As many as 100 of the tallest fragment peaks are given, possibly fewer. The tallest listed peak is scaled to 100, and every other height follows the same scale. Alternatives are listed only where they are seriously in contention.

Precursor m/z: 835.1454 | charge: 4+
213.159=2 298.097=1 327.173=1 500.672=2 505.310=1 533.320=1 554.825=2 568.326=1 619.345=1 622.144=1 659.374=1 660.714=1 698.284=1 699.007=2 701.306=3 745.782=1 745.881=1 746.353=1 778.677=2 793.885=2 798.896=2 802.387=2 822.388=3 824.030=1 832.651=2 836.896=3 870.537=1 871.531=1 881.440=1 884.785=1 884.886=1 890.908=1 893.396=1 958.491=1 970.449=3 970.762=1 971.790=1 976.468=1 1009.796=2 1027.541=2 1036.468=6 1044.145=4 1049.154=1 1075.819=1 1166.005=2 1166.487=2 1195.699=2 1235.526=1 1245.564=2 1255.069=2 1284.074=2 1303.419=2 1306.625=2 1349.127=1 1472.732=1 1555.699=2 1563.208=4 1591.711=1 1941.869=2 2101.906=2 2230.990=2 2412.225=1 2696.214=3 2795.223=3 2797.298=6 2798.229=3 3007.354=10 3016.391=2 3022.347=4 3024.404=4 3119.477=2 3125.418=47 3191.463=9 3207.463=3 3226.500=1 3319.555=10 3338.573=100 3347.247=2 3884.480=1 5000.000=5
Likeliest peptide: LVTDLTKVHTEC[+57.0215]C[+57.0215]HGDLLEC[+57.0215]AD[-18.0106]DRADLAK 20% or LVTDLTKVHTEC[+57.0215]C[+57.0215]HGDLLEC[+57.0215]ADD[-18.0106]RADLAK 20% or LVTDLTKVHTEC[+57.0215]C[+57.0215]HGDLLEC[+57.0215]ADDRAD[-18.0106]LAK 20% or LVTDLTKVHTEC[+57.0215]C[+57.0215]HGD[-18.0106]LLEC[+57.0215]ADDRADLAK 10%
Measured neutral mass: 3336.552 Da
Annotation (best match): 1245.564: y11, 793.885: y14(2+), 822.388: y15(2+), 890.908: y16(2+), 1166.005: y20(2+), 1284.074: y22(2+), 970.449: y25(3+), 3024.404: y26, 3125.418: y27, 1563.208: y27(2+), 213.159: b2, 870.537: b8, 554.825: b10(2+), 619.345: b11(2+), 3007.354: b26, 3191.463: b28, 3207.463: y28-NH3

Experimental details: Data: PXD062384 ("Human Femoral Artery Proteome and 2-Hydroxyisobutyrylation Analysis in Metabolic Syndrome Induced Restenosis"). This sample is of Homo sapiens origin. Peptides were generated by digestion with trypsin. Spectra from timsTOF Pro. Fragment peaks have been charge-reduced to 1+ wherever their charge could be determined.